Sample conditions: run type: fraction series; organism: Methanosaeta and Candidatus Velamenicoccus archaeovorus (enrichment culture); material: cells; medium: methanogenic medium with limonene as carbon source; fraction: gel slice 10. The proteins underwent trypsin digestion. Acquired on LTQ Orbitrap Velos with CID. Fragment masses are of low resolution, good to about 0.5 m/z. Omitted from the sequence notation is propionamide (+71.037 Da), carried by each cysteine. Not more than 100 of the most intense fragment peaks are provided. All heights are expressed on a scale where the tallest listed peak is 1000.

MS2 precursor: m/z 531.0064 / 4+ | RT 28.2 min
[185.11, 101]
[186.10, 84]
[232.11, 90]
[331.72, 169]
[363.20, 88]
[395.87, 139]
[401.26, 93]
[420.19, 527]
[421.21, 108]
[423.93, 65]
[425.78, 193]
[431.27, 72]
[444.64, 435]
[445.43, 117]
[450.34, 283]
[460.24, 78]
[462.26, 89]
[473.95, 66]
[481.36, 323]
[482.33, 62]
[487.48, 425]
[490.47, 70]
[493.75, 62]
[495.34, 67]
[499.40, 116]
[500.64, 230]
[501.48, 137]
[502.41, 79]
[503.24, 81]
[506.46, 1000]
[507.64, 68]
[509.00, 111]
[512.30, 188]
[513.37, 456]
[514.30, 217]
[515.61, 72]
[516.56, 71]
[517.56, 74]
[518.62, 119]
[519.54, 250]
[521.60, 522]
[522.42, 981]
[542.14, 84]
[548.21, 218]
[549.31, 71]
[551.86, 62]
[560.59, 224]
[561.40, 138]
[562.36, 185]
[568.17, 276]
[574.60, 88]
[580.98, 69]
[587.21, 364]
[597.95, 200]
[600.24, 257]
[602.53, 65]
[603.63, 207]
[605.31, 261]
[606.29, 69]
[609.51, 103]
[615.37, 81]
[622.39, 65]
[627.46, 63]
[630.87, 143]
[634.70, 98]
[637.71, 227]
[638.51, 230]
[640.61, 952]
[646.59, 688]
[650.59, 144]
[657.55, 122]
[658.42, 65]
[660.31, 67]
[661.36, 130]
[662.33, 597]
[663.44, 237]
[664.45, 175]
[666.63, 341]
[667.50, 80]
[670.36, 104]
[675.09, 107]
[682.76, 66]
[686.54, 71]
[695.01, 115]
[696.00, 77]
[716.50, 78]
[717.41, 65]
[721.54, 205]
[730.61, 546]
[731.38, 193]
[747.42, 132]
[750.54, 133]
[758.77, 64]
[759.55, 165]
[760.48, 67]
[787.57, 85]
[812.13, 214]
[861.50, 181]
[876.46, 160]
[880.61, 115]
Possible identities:
  IAGASVPAHAGMGPGGQGGQGMGR | 99%
Chemical formula: C86H141N31O28S2
Monoisotopic mass: 2120.0004 Da
Precursor error: -1.8 ppm
Matched intensity: 28%
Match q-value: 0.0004
Order not shown by the fragments: I1-A2, G3-S5, P7-P14, G23-R24
Explained peaks: 232.11 = y2 | 363.20 = y3 | 420.19 = y4 | 548.21 = y5 | 605.31 = y6 | 662.33 = y7 | 812.13 = y18^2 | 861.50 = y19^2 | 646.59 = y22^3 | 185.11 = b2 | 499.40 = b6 | 609.51 = b14^2 | 666.63 = b16^2 | 730.61 = b17^2 | 787.57 = b19^2 | 587.21 = y6-H2O | 481.36 = b6-H2O | 421.21 = y4 isotope | 482.33 = b6-H2O isotope | 549.31 = y5 isotope | 606.29 = y6 isotope | 663.44 = y7 isotope